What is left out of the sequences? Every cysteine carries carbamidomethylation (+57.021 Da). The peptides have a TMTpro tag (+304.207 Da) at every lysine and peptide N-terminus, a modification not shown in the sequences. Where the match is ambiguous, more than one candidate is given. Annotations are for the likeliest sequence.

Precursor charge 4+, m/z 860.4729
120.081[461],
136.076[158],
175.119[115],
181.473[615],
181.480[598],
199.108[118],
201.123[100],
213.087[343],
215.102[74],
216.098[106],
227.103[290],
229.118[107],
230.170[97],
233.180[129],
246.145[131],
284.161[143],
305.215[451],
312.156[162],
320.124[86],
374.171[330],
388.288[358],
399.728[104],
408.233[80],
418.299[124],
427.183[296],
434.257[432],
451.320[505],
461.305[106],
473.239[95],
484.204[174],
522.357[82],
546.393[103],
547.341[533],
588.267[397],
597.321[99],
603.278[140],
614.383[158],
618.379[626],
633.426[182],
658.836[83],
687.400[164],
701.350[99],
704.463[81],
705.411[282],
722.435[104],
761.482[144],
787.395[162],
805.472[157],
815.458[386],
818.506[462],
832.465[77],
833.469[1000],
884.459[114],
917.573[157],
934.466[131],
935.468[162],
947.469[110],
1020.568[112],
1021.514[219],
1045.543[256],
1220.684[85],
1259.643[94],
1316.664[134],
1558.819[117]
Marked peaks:
833.47,b5+
618.38,b3+
547.34,b2+
120.08,F immonium
305.22,tag ion
434.26,b1+
588.27,int. PEFVD
815.46,b5-H2O+
374.17,int. PEF
427.18,int. PDVD
705.41,b4+
1045.54,b7+
633.43,int. SLK
484.20,int. PDVDG
687.40,b4-H2O+
312.16,int. PDV
805.47,a5+
1316.66,b10+
246.15,y2+
1558.82,b12-H2O+
229.12,y2-NH3+
216.10,int. GAS
701.35,int. PEFVDI
473.24,int. PEFV
1259.64,b9+
320.12,int. DGF
704.46,int. ASLK
Peptide candidates:
- ELASQPDVDGFLVGGASLKPEFVDIIN, probability 0.90
PTMs: only the fixed ones
Molecular formula: C144[13C]14H250N32[15N]4O48
Theoretical neutral mass: 3437.8579 Da
Error: +1.3 ppm
Matched intensity: 52%
Bond coverage: 9 of 26
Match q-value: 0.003
Termini: one end was not made by the enzyme

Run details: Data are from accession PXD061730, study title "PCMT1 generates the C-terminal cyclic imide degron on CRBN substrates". Organisms in this study: Homo sapiens and Mus musculus. Sample details: run type: fraction series; material: hippocampus; tmt channels: wild type and Crbn knockout mice (4 each); fraction: 10. Proteins were subjected to digestion with trypsin. Fragment spectra were generated by HCD and measured on Orbitrap Eclipse.